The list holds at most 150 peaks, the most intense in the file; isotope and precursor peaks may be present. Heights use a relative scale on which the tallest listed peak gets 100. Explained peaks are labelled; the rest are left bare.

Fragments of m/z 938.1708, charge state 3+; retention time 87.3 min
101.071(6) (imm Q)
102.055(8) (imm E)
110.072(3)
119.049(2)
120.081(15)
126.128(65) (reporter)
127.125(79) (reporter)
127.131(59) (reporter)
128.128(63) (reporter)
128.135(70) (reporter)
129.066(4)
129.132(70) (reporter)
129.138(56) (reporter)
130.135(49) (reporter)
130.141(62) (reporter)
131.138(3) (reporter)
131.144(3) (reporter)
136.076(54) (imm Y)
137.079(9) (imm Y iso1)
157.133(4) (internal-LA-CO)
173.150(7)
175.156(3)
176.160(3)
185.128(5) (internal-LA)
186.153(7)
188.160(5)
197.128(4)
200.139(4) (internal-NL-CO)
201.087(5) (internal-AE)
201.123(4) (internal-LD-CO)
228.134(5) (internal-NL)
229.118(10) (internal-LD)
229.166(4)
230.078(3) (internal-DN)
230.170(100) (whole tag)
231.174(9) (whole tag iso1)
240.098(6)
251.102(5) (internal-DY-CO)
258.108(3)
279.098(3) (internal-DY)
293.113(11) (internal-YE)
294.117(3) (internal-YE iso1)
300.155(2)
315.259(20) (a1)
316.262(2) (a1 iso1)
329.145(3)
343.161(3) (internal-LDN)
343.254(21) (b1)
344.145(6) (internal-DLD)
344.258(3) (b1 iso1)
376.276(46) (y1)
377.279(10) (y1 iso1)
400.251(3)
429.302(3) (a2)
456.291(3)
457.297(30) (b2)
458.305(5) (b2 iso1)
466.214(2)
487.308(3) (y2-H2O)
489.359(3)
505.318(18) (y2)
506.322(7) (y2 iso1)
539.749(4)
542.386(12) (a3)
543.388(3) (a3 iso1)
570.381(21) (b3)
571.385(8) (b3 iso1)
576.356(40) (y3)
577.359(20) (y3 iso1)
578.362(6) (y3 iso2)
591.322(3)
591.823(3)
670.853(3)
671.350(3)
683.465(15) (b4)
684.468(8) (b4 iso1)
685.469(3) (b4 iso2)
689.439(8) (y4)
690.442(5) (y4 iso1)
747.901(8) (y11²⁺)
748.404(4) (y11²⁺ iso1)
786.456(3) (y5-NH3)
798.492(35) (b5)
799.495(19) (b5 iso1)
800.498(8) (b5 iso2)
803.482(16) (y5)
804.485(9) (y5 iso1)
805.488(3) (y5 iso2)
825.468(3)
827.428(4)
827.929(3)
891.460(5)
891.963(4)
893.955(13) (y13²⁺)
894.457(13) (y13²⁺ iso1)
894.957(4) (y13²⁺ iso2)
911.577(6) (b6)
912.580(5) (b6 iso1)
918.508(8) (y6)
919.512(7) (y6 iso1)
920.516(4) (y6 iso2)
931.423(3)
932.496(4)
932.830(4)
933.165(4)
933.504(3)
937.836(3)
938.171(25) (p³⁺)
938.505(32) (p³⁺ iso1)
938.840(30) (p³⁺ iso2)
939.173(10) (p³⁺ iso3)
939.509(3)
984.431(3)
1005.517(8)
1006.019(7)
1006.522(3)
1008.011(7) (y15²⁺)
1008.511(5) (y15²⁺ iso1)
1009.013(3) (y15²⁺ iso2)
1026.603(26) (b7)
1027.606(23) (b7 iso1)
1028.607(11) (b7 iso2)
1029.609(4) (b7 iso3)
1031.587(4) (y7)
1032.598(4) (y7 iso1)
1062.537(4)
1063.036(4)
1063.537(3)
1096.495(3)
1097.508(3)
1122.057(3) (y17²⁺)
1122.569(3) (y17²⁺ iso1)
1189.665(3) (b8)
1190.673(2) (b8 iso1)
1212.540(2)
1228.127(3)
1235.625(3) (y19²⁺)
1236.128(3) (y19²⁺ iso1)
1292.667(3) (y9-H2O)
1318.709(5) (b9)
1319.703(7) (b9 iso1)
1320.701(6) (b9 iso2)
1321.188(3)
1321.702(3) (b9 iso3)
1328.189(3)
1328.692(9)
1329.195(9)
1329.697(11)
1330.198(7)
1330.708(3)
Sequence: [TMT6plex]-LNLLDLDYELAEQLDNIAEK[TMT6plex] with a sodium ion in place of a proton (+21.982 Da); the site is not settled (prob. 0.90)
From protein: Collagen alpha-3(VI) chain (COL6A3, P12111); Position in protein: 2008-2027; Taxon: Homo sapiens

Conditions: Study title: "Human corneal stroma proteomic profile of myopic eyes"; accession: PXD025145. Sample from Homo sapiens. Lenticule stroma pooled, SDT lysis, FASP trypsin digestion, TMT labelling (6 channels), high-pH reversed-phase fractionation; nano-LC C18, Q Exactive positive mode, data-dependent top-10 HCD. Sample conditions: run type: fraction series; material: corneal stroma tissue (surgical lenticule); clinical group: myopia; tmt channels: low myopia (3 pools) and high myopia (3 pools); fraction: fraction 11. The proteins were cleaved with trypsin. Measured on Q Exactive (HCD).